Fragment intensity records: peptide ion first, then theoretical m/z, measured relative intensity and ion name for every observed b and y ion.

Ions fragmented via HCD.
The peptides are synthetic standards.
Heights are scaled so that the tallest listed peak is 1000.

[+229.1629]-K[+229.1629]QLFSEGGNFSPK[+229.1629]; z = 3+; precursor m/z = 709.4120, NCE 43
237.168 | 100 y_2(2+)
294.218 | 130 b_1(2+)
358.247 | 480 b_2(2+)
376.276 | 420 y_1
414.789 | 380 b_3(2+)
473.328 | 1000 y_2
488.323 | 220 b_4(2+)
531.839 | 160 b_5(2+)
560.361 | 250 y_3
587.428 | 140 b_1
596.361 | 130 b_6(2+)
624.871 | 110 b_7(2+)
653.382 | 120 b_8(2+)
707.429 | 50 y_4
710.403 | 150 b_9(2+)
715.487 | 110 b_2
783.938 | 10 b_10(2+)
828.571 | 60 b_3
878.493 | 20 y_6
935.515 | 40 y_7
975.639 | 40 b_4
1062.671 | 20 b_5
1151.589 | 20 y_9
1191.714 | 20 b_6
1305.757 | 10 b_8
1419.800 | 20 b_9

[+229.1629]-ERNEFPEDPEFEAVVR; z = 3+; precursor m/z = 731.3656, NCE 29
175.119 | 30 y_1
379.703 | 70 b_4(2+)
444.293 | 30 y_4
453.238 | 40 b_5(2+)
473.753 | 30 y_8(2+)
566.285 | 60 b_7(2+)
573.336 | 10 y_5
623.799 | 1000 b_8(2+)
644.314 | 40 y_11(2+)
720.404 | 30 y_6
736.846 | 50 b_10(2+)
874.902 | 30 b_12(2+)
905.468 | 10 b_5
910.420 | 40 b_13(2+)
946.499 | 400 y_8
959.955 | 40 b_14(2+)
1009.489 | 20 b_15(2+)
1061.526 | 30 y_9
1246.590 | 20 b_8
1287.622 | 30 y_11
1434.690 | 10 y_12

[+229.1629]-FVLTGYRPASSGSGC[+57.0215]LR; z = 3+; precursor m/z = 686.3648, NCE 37
175.119 | 822 y_1
288.203 | 1000 y_2
377.239 | 370 b_1
476.307 | 397 b_2
496.235 | 68 y_10(2+)
505.255 | 27 y_4
533.816 | 315 b_7(2+)
589.391 | 301 b_3
592.287 | 41 y_5
649.309 | 137 y_6
655.817 | 27 y_12(2+)
661.377 | 68 b_10(2+)
684.328 | 82 y_13(2+)
690.439 | 205 b_4
704.893 | 55 b_11(2+)
733.404 | 137 b_12(2+)
734.852 | 96 y_14(2+)
736.341 | 164 y_7
747.460 | 301 b_5
776.920 | 96 b_13(2+)
791.394 | 219 y_15(2+)
805.430 | 247 b_14(2+)
823.373 | 233 y_8
840.928 | 343 y_16(2+)
885.446 | 370 b_15(2+)
894.410 | 164 y_9
910.524 | 123 b_6
941.988 | 178 b_16(2+)
991.463 | 904 y_10

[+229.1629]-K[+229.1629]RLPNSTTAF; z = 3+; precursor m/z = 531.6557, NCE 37
166.086 | 1000 y_1
237.123 | 240 y_2
372.268 | 70 b_2(2+)
428.810 | 40 b_3(2+)
477.337 | 10 b_4(2+)
534.358 | 120 b_5(2+)
577.874 | 190 b_6(2+)
628.398 | 440 b_7(2+)
678.922 | 740 b_8(2+)
714.440 | 220 b_9(2+)